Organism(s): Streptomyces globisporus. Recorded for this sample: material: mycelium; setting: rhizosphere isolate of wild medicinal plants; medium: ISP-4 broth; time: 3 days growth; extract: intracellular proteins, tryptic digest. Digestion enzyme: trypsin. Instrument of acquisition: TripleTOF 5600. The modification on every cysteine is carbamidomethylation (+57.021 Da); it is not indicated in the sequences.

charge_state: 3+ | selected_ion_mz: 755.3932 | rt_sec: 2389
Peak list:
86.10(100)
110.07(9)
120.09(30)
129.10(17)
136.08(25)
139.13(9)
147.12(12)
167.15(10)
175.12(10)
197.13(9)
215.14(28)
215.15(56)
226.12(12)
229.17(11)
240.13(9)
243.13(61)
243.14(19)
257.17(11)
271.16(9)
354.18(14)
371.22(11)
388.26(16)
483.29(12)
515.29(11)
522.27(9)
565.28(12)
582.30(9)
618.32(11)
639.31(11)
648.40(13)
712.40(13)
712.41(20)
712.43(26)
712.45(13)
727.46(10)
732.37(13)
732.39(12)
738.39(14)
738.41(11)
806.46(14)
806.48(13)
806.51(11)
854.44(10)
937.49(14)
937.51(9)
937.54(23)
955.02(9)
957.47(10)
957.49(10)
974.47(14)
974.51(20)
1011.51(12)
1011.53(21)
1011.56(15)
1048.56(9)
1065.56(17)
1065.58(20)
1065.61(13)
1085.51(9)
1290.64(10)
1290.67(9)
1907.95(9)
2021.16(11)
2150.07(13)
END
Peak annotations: immonium L/I = 86.10 | y1-H2O = 129.10 | y1 = 147.12 | a2 = 215.14 | b2 = 243.13 | PQQ internal = 354.18 | y3 = 388.26 | y5 = 648.40 | y7 = 806.48 | y8 = 937.51 | b9-NH3 = 957.47 | b9 = 974.51 | y18++ = 1011.53 | y9-NH3 = 1048.56 | y9 = 1065.58 | y11 = 1290.67
Proposed sequence: IEIDGKGFNPQQMSAFILQK
Certainty: 90%
Modifications: none
Calculated mass: 2263.1671 Da
Share of listed intensity explained: 36%
Backbone bonds with an ion: 8 of 19
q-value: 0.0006
Protein: Chaperone protein DnaK (dnaK, A0ABM9GXV1)
Position in protein: 79-98
Species: Streptomyces globisporus
Precursor neutral mass: 2263.158 Da
Order taken from the database: I1-E2, I3-N9, P10-Q11, S14-A15, F16-I17, L18-Q19